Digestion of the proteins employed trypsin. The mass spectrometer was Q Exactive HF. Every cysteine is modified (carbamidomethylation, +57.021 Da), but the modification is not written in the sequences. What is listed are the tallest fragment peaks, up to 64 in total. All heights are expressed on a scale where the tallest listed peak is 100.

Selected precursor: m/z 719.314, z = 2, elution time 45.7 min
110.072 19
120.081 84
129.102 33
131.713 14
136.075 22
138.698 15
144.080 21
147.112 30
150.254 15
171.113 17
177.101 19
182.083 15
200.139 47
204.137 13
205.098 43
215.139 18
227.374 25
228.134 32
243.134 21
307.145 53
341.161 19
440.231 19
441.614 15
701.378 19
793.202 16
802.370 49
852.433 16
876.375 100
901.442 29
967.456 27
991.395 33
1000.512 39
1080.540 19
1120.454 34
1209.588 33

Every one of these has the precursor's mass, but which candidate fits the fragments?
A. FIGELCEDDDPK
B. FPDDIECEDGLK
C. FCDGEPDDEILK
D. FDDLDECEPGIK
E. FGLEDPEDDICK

E
Looking at matched b and y ions, we get 3 for A, 1 for B, 1 for C, 1 for D and 6 for E.

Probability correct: 99%
Fragment assignments: y1 at 147.112; y2 at 307.145; y7 at 876.375; y8 at 991.395; y9 at 1120.454; b2 at 205.098; y1-H2O at 129.102; a2 at 177.101; imm F at 120.081